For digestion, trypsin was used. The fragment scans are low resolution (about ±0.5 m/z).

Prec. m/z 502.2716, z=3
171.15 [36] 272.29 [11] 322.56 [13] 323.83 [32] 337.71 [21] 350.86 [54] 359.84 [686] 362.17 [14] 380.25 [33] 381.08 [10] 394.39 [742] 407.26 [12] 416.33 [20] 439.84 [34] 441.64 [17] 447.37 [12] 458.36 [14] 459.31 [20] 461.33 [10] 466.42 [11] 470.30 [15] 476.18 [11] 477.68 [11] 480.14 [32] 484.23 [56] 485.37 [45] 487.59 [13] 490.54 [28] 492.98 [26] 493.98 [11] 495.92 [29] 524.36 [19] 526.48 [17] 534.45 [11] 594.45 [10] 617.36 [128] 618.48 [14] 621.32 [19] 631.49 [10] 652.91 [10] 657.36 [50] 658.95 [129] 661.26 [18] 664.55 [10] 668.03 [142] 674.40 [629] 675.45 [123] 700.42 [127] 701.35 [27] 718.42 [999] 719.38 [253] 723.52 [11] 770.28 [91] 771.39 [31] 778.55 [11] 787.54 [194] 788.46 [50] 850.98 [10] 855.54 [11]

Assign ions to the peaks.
{"b2+": 171.15, "y8-H2O++": 350.86, "y8++": 359.84, "b7++": 394.39, "y9++": 416.33, "b6-NH3+": 657.36, "y13-H2O++": 658.95, "y13++": 668.03, "b6+": 674.40, "b6+ 13C": 675.45, "y8-H2O+": 700.42, "y8-H2O+ 13C": 701.35, "y8+": 718.42, "y8+ 13C": 719.38, "b7+": 787.54, "b7+ 13C": 788.46}

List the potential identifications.
AVFENIIPSSTGAAK
Reliability: very high, 99%